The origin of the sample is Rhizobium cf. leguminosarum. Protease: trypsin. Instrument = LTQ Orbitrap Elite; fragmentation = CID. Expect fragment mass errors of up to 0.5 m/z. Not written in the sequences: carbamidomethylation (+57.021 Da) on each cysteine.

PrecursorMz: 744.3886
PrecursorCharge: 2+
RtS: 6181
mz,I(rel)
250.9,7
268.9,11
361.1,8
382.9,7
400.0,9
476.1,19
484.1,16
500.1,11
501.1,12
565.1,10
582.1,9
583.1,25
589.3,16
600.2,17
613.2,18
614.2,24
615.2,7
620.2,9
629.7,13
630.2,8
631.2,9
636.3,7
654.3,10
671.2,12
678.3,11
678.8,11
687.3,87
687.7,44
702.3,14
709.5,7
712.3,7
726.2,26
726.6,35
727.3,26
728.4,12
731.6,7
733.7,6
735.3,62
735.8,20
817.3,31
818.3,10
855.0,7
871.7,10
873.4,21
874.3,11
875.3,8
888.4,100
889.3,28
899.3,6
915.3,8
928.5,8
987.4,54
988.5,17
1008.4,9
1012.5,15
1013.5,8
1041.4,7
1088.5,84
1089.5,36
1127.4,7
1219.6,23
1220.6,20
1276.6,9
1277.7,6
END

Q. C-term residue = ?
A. Lysine (K)

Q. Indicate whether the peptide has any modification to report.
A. No, none to report.

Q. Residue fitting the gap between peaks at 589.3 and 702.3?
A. gap=113.0; residue=leucine or isoleucine (L/I); residue mass=113.1

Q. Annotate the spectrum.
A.
m/z 250.9: b3-H2O
m/z 268.9: b3
m/z 361.1: y3
m/z 382.9: b4-NH3
m/z 400.0: b4
m/z 476.1: y4
m/z 484.1: b5-NH3
m/z 501.1: b5
m/z 582.1: b6-H2O
m/z 583.1: b6-NH3
m/z 589.3: y5
m/z 600.2: b6
m/z 654.3: b7-NH3
m/z 671.2: b7
m/z 687.3: y13^2+
m/z 702.3: y6
m/z 735.3: p-H2O^2+
m/z 817.3: y7
m/z 818.3: y7 isotope
m/z 888.4: y8
m/z 889.3: y8 isotope
m/z 899.3: b9
m/z 987.4: y9
m/z 988.5: y9 isotope
m/z 1012.5: b10
m/z 1013.5: b10 isotope
m/z 1088.5: y10
m/z 1089.5: y10 isotope
m/z 1127.4: b11
m/z 1219.6: y11
m/z 1220.6: y11 isotope
m/z 1276.6: y12
m/z 1277.7: y12 isotope

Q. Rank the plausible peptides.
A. NPGMTVADLLDTLK
Probability: 99%

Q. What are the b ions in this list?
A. b3, b4, b5, b6, b7, b9, b10 and b11.

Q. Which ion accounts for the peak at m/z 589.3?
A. It is y5 at m/z 589.3: the last 5 residues (LDTLK), charge 1+.

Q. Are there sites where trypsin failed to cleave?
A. Zero.

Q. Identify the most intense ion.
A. That's y8 at m/z 888.4, in other words the last 8 residues (ADLLDTLK), charge 1+.